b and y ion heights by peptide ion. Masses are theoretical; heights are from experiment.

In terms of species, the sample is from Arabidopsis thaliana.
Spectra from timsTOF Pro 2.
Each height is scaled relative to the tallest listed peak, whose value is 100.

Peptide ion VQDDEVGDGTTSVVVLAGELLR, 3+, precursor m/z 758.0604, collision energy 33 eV
458.188 85 b4
530.330 39 y4
587.231 100 b5
587.351 71 y5
658.388 56 y6
686.299 69 b6
771.472 95 y7
793.941 99 y16^2
858.348 6 b8
870.541 71 y8
969.609 46 y9
1016.417 38 b10
1068.678 49 y10
1256.757 48 y12
1303.565 68 b13

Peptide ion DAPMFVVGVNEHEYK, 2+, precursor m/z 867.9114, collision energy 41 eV
284.124 75 b3
439.219 70 y3
562.233 77 b5
661.301 96 b6
760.370 67 b7
819.363 9 y6
918.432 29 y7
975.453 52 y8
1074.521 68 y9
1173.590 56 y10
1320.658 8 y11
1588.710 100 b14

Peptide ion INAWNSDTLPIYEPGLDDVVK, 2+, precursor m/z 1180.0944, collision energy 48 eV
485.251 83 b4
599.294 59 b5
686.326 55 b6
801.353 32 b7
842.462 100 y8
902.400 62 b8
1015.484 66 b9
1134.568 54 y10
1225.621 43 b11
1344.705 80 y12
1457.789 38 y13

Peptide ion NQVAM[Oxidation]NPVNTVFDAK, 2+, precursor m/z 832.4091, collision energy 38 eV
218.150 100 y2
243.109 59 b2
333.177 69 y3
342.177 49 b3
413.214 14 b4
480.245 44 y4
674.293 34 b6
680.361 54 y6
794.404 22 y7
990.525 56 y9
1085.504 58 b10
1104.568 46 y10
1251.604 41 y11
1322.641 49 y12
1421.709 70 y13

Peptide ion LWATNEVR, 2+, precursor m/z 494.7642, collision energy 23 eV
274.187 43 y2
300.171 51 b2
517.273 8 y4
618.321 94 y5
689.358 100 y6
814.409 22 b7
875.437 37 y7